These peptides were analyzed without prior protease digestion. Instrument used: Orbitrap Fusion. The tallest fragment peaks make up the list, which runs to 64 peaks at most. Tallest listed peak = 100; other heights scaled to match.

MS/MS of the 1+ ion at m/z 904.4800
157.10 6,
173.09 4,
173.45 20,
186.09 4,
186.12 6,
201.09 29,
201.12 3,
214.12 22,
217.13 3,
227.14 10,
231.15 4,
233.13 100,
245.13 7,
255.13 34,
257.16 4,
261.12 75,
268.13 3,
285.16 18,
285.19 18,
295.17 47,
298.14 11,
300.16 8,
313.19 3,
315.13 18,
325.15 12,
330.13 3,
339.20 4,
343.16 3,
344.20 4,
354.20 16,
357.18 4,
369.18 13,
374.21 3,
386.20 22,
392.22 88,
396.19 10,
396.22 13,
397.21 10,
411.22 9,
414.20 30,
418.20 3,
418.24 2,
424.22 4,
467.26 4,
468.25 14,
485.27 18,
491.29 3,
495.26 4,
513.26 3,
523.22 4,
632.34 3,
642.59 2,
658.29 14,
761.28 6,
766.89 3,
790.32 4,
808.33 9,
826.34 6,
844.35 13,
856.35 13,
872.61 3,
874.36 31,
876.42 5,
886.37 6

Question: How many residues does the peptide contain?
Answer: Residue count: 9.

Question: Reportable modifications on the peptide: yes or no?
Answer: No modifications to list.

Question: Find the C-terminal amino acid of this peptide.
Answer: Leucine or isoleucine, symbol L/I.

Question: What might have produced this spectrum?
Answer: AEVGGVPYL, firm, 99%

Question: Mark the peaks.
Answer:
392.22	y3
295.17	y2
414.20	b5
201.09	b2
214.12	int VGG
386.20	a5
485.27	a6
396.19	b5-H2O
300.16	b3
357.18	b4
173.09	a2
495.26	b6-H2O
513.26	b6
313.19	int VGGV
491.29	y4
374.21	y3-H2O
343.16	int EVGG

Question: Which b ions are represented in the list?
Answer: b2, b3, b4, b5 and b6.

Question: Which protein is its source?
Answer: Ester hydrolase C11orf54 (C11orf54, Q9H0W9), residues 60 to 68.

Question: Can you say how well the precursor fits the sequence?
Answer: From the calculated m/z, 904.4775, an error of +2.8 ppm follows.